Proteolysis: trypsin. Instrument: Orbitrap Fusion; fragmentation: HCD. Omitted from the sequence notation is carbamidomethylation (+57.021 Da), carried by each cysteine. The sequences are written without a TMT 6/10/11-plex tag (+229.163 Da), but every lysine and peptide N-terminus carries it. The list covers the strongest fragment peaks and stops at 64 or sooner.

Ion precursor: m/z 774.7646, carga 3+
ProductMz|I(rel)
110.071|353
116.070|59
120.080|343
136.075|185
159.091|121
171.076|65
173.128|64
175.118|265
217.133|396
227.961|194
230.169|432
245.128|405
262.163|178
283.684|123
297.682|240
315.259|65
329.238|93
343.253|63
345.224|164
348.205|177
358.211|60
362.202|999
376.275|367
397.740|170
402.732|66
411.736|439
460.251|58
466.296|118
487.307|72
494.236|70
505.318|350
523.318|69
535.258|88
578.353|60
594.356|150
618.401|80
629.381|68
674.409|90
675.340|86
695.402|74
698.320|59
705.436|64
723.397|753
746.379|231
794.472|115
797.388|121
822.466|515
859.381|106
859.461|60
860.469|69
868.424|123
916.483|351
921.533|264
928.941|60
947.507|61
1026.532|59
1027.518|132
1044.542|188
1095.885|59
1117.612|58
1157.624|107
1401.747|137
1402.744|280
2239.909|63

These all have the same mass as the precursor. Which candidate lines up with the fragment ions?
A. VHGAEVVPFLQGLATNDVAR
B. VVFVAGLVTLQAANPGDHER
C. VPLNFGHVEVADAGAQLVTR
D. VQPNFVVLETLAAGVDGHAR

The answer is A.

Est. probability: 0.99
Identified fragments:
110.071 → Imm-H
120.080 → Imm-F
175.118 → y1
217.133 → int. PF-CO
230.169 → whole tag
245.128 → int. PF
262.163 → b3++
297.682 → b4++
329.238 → b1
345.224 → y3
358.211 → int. PFL
362.202 → b5++
402.732 → b6-H2O++
411.736 → b6++
460.251 → y4
466.296 → b2
523.318 → b3
594.356 → b4
675.340 → y6
695.402 → a5
723.397 → b5
746.379 → y7
794.472 → a6
822.466 → b6
859.461 → y8
916.483 → y9
921.533 → b7
1026.532 → y10-H2O
1027.518 → y10-NH3
1044.542 → y10
1157.624 → y11
1401.747 → y13